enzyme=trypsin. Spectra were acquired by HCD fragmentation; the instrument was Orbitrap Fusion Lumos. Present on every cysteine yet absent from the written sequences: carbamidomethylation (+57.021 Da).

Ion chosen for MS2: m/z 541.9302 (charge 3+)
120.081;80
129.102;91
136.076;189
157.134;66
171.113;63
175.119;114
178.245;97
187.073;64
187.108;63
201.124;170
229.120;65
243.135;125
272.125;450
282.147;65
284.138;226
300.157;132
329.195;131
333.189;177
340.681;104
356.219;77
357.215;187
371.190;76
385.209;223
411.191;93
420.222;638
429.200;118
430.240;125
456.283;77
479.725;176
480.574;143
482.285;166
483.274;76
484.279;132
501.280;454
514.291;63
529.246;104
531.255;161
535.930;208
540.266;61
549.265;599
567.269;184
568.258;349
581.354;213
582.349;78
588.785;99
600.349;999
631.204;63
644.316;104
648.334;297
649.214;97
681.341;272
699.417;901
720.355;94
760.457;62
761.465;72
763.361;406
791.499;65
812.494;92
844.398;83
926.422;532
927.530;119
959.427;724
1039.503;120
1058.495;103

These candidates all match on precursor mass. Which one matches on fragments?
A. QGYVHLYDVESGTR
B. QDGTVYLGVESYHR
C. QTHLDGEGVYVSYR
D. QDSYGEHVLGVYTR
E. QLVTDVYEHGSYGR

Result: A, QGYVHLYDVESGTR. Matched b and y ions by option: 9 for A, 1 for B, 1 for C, 1 for D and 1 for E.

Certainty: 0.99
Ions assigned:
b8-NH3 959.427
y4 420.222
y5 549.265
y8 926.422
y7 763.361
b5-NH3 568.258
y6 648.334
b6-NH3 681.341
b5-H2O^2 284.138
parent-H2O^3 535.930
Imm-Y 136.076
b5-H2O 567.269
y3 333.189
b8-H2O^2 479.725
int(VE-CO) 201.124
y5-H2O 531.255
y9 1039.503
y1 175.119
int(HLYD) 529.246
b6-H2O^2 340.681
b9-NH3 1058.495
y10^2 588.785
b7-NH3 844.398
int(VE) 229.120